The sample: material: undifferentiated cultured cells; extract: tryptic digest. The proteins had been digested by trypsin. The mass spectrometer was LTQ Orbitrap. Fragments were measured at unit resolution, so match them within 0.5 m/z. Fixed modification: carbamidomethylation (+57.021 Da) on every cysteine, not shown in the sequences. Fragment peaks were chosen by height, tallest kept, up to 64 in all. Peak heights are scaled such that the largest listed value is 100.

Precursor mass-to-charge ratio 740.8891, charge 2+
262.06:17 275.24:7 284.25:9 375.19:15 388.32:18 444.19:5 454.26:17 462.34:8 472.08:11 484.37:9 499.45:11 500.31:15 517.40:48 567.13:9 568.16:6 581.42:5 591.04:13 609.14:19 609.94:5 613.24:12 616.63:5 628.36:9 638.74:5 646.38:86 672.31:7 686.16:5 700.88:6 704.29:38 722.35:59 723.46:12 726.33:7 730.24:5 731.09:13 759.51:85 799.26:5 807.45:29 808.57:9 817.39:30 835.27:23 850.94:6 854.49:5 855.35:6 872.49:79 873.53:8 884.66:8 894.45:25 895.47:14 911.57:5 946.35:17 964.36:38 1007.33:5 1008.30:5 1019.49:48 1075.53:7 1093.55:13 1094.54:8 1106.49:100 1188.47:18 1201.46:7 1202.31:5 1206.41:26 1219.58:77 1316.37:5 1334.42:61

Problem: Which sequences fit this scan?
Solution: TCLSFLLEELQK
Confidence in the match: almost certain, 99%
Lower-ranked matches: none close

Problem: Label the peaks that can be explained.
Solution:
mz,ion
275.24,y2
388.32,y3
517.40,y4
646.38,y5
759.51,y6
872.49,y7
1019.49,y8
1106.49,y9
1219.58,y10
262.06,b2
375.19,b3
462.34,b4
609.14,b5
722.35,b6
835.27,b7
964.36,b8
1093.55,b9
1206.41,b10
1334.42,b11
500.31,y4-NH3
628.36,y5-H2O
854.49,y7-H2O
855.35,y7-NH3
444.19,b4-H2O
591.04,b5-H2O
704.29,b6-H2O
817.39,b7-H2O
946.35,b8-H2O
1075.53,b9-H2O
1188.47,b10-H2O
581.42,a5
807.45,a7
723.46,b6 iso1
873.53,y7 iso1
1094.54,b9 iso1